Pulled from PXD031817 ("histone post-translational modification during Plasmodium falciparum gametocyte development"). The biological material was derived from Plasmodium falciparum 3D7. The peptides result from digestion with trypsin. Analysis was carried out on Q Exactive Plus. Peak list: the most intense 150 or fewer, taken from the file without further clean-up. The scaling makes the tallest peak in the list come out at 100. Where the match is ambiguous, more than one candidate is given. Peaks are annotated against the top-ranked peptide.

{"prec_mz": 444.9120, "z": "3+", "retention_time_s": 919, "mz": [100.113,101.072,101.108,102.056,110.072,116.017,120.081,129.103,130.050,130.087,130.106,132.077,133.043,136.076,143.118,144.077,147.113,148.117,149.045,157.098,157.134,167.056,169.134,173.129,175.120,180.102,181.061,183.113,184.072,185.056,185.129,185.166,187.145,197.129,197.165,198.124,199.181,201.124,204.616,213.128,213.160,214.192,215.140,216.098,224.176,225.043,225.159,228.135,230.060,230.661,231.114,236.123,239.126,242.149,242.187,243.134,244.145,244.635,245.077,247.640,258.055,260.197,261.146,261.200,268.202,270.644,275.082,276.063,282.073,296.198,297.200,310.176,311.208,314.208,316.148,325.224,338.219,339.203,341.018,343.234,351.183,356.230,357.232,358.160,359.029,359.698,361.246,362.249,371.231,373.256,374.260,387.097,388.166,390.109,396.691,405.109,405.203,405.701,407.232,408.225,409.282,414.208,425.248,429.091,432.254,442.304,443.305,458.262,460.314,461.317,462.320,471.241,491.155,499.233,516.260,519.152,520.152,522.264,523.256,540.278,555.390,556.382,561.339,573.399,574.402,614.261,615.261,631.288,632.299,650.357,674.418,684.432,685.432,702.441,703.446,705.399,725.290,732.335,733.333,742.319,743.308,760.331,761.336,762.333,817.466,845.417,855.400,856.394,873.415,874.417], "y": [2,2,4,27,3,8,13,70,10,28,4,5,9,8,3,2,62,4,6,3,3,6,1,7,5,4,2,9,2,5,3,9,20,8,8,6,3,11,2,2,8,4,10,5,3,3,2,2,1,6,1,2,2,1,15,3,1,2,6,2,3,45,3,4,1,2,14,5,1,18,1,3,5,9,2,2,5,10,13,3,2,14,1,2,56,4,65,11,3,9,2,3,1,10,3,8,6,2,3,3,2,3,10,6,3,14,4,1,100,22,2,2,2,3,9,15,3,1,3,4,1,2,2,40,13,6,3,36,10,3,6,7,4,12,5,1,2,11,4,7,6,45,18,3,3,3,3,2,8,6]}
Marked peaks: [(101.11, "a1"), (102.06, "imm. E"), (129.10, "y1-H2O"), (130.09, "y1-NH3"), (130.11, "y1-H2O iso1"), (133.04, "imm. C(cam)"), (147.11, "y1"), (148.12, "y1 iso1"), (173.13, "int(VT-CO)"), (183.11, "int(VT-H2O)"), (185.17, "int(IV-CO)"), (187.15, "int(TL-CO)"), (197.13, "int(TL-H2O)"), (201.12, "int(VT)"), (213.16, "int(IV)"), (214.19, "a2"), (215.14, "int(TL)"), (224.18, "b2-H2O"), (225.16, "b2-NH3"), (228.14, "int(IN)"), (230.66, "y4 2+"), (242.19, "b2"), (243.13, "int(EI)"), (245.08, "int(DE)"), (260.20, "y2"), (261.20, "y2 iso1"), (275.08, "int(NC[+57.0215])"), (276.06, "int(C[+57.0215]D)"), (296.20, "int(IVT-H2O)"), (297.20, "int(IVT-H2O) iso1"), (314.21, "int(IVT)"), (316.15, "b5 2+"), (338.22, "b3-H2O"), (339.20, "b3-NH3"), (343.23, "y3-H2O"), (356.23, "b3"), (357.23, "b3 iso1"), (358.16, "int(DEI)"), (361.25, "y3"), (362.25, "y3 iso1"), (387.10, "int(C[+57.0215]DE-H2O)"), (388.17, "int(INC[+57.0215])"), (390.11, "int(NC[+57.0215]D)"), (405.11, "int(C[+57.0215]DE)"), (442.30, "y4-H2O"), (443.31, "y4-H2O iso1"), (460.31, "y4"), (461.32, "y4 iso1"), (462.32, "y4 iso2"), (499.23, "b4-NH3"), (516.26, "b4"), (519.15, "int(NC[+57.0215]DE)"), (520.15, "int(NC[+57.0215]DE) iso1"), (555.39, "y5-H2O"), (573.40, "y5"), (574.40, "y5 iso1"), (614.26, "b5-NH3"), (615.26, "b5-NH3 iso1"), (631.29, "b5"), (684.43, "y6-H2O"), (685.43, "y6-H2O iso1"), (702.44, "y6"), (703.45, "y6 iso1"), (732.34, "a6"), (733.33, "a6 iso1"), (742.32, "b6-H2O"), (743.31, "b6-NH3"), (760.33, "b6"), (761.34, "b6 iso1"), (762.33, "b6 iso2"), (817.47, "y7"), (845.42, "a7"), (855.40, "b7-H2O"), (873.42, "b7"), (874.42, "b7 iso1")]
Call: KINC[+57.0215]DEIVTLK, 99%
PTMs: carbamidomethylation on C4 | Elemental formula: C57H101N15O19S | Calculated monoisotopic mass: 1331.7119 Da | Bonds covered: 9 of 10 | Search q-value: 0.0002 | From protein: Dolichyl-phosphate-mannose--protein mannosyltransferase, putative (PF3D7_1010700, Q8IJT8) | Residues: 87-97 | Organism: Plasmodium falciparum | Stretches of unproven order: K1-I2